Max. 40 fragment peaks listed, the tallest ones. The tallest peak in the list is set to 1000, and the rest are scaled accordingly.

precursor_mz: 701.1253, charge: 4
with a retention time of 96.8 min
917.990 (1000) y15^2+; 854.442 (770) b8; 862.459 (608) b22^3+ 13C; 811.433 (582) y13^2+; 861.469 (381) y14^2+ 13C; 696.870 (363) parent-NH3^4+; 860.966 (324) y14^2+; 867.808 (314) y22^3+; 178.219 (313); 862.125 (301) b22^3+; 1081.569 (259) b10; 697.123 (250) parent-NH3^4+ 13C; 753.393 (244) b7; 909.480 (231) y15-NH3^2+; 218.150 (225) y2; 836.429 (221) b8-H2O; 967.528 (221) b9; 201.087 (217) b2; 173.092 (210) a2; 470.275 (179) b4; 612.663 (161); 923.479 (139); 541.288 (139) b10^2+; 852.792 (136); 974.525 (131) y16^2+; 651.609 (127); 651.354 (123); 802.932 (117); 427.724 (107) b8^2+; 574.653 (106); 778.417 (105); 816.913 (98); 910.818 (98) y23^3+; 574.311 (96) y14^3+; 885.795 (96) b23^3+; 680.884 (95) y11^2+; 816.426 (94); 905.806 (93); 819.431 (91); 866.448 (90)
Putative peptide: AELRPGETLNVNFLLRMDRTQEAK
Confidence: fairly confident, 90%
Elemental formula: C120H201N37O38S
Monoisotopic mass: 2800.4654 Da
Precursor mass error: +2.4 ppm
Explained intensity: 81%
Precursor neutral mass: 2800.472 Da

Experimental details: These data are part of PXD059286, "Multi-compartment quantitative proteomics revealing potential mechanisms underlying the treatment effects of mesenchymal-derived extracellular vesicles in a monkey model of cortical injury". The sample under study is from Macaca mulatta. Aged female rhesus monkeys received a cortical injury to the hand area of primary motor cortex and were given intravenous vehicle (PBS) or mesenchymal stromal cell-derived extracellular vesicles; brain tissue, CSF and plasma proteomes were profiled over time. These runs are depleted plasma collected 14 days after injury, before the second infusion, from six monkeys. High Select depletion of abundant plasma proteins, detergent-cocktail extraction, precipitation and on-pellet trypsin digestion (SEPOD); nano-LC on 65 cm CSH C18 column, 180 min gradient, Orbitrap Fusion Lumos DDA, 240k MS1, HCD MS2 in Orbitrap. Experimental condition: material: depleted plasma; health: cortical injury of primary motor cortex; time: 14 days after injury (before second infusion). Digest: trypsin. How were the spectra acquired? On Orbitrap Fusion Lumos, using HCD.